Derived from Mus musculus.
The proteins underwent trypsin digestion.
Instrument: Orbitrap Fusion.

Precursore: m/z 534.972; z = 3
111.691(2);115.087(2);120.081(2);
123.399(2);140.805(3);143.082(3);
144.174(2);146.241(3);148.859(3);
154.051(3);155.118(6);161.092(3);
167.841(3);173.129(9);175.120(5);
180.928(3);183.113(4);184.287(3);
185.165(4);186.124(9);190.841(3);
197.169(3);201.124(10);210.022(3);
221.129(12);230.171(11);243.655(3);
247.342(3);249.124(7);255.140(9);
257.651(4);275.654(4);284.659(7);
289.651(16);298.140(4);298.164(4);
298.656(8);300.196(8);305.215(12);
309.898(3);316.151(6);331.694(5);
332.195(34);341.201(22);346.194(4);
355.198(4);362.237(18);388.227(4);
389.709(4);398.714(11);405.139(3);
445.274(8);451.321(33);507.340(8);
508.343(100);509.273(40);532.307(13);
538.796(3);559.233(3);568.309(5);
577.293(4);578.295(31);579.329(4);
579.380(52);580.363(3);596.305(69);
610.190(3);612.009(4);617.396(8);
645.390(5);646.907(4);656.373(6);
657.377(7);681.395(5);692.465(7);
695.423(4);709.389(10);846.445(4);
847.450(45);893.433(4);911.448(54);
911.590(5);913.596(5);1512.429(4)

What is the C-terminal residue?
It is lysine (K).

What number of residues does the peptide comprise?
It contains 10 residues.

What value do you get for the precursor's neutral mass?
Mass (neutral) 1601.894 Da, computed as (m/z − 1.00728) × 3.

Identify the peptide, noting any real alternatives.
[+304.2071]-GM[+15.9949]SISDLAGK[+304.2071] - confident

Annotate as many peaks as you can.
y2	508.343
b3	596.305
b6	911.448
y3	579.380
b6-CH4SO	847.450
b2	509.273
y1	451.321
b3-H2O	578.295
b1	362.237
b3-CH4SO	532.307
cleaved tag	305.215
b4	709.389
SI internal	201.124
SI-CO internal	173.129
b2-CH4SO	445.274
y4	692.465
ISD internal	316.151
a4	681.395
a3	568.309
b4-CH4SO	645.390
ISD-H2O internal	298.140
SI-H2O internal	183.113
b6-H2O	893.433